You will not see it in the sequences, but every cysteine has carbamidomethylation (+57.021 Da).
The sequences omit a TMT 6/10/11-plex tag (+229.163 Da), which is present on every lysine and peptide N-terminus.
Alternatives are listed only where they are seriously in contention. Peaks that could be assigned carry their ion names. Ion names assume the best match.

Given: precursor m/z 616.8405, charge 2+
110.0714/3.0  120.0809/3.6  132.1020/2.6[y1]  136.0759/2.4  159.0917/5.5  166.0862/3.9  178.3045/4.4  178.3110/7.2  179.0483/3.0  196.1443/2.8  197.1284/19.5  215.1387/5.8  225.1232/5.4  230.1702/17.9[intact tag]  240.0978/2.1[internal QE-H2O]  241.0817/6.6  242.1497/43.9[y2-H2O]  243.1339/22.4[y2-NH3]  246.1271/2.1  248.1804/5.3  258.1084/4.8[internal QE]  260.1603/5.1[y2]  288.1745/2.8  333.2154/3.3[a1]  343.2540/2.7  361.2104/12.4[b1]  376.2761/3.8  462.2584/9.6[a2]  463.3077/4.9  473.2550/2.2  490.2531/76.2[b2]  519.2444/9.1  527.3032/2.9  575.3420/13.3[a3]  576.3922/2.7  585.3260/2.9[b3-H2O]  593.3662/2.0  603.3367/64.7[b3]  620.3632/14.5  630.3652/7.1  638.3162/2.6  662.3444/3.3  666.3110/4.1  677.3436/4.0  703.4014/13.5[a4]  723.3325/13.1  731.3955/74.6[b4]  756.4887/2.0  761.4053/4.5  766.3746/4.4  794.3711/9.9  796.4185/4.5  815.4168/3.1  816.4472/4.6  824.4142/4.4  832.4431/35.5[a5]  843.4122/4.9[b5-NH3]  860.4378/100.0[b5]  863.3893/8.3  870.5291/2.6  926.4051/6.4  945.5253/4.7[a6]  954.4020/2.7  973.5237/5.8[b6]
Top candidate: MELQEIQL [low] / MEIQEIQL [low]
Leucine and isoleucine cannot be told apart here.
Observed mass: 1231.666 Da

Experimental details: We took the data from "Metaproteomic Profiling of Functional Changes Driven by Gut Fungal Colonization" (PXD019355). Species of origin: Mus musculus. Gnotobiotic mice were colonized with a bacterial consortium, a fungal consortium, both, or kept germ-free to study how gut fungi change the host proteome. Jejunal tissue was analysed with TMT 6-plex labelling, with several samples mixed in each run. Sample details: material: jejunal tissue. Proteins were subjected to digestion with trypsin. Recorded with HCD fragmentation (instrument: Orbitrap Fusion Lumos).